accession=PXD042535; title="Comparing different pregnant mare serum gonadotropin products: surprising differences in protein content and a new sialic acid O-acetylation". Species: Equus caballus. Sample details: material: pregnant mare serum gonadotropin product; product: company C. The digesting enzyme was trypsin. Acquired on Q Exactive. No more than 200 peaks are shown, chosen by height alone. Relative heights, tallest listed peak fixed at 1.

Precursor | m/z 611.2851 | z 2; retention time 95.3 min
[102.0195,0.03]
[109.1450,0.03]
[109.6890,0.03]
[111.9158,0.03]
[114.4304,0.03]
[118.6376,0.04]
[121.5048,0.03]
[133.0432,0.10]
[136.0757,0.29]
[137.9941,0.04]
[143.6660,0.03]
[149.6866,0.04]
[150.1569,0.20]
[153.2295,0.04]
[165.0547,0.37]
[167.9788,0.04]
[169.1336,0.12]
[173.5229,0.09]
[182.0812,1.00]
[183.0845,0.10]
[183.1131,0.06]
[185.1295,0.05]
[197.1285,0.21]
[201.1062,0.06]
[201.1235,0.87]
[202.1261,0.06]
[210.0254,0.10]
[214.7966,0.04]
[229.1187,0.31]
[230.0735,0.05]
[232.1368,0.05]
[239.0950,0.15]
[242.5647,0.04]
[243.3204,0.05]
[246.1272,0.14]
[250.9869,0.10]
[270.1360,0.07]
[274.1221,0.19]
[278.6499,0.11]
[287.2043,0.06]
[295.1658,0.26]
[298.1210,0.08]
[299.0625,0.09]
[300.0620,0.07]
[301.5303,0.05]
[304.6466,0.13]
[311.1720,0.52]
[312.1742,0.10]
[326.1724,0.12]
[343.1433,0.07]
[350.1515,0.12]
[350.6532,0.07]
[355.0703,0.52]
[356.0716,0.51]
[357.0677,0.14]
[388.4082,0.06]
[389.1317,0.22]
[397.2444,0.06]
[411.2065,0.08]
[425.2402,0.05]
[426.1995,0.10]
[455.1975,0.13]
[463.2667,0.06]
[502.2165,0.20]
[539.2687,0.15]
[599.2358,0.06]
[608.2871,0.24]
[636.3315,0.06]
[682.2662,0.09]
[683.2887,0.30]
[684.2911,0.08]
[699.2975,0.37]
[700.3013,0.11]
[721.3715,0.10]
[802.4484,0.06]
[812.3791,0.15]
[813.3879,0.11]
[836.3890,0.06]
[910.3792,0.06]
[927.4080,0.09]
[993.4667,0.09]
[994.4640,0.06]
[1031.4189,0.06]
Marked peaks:
182.0812  y1 +Y
295.1658  y2 +I
455.1975  y3 +C[Carbamidomethyl]
683.2887  y5 +PM
229.1187  b2 +DI
326.1724  b3 +P
425.2402  b4 +V
636.3315  b6 +NP
927.4080  b8 +MC[Carbamidomethyl]
910.3792  b8-NH3
201.1235  a2
397.2444  a4
311.1720  int PVN
343.1433  int NPM
389.1317  int PMC[Carbamidomethyl]
502.2165  int PMC[Carbamidomethyl]I
539.2687  int PVNPM
699.2975  int PVNPMC[Carbamidomethyl]
133.0432  immonium C(cam)
136.0757  immonium Y
183.0845  y1 M+1
202.1261  a2 M+1
312.1742  int PVN M+1
684.2911  y5 M+1
700.3013  int PVNPMC[Carbamidomethyl] M+1
Rank 1: DIPVNPMC[Carbamidomethyl]IY
Probability: 99%
Chemical formula: C54H84N12O16S2
Theoretical neutral mass: 1220.5570 Da
Precursor mass error: -1.1 ppm
Bonds covered: 8 of 9
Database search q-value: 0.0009
Precursor neutral mass: 1220.556 Da
Stretches of unproven order: D1-I2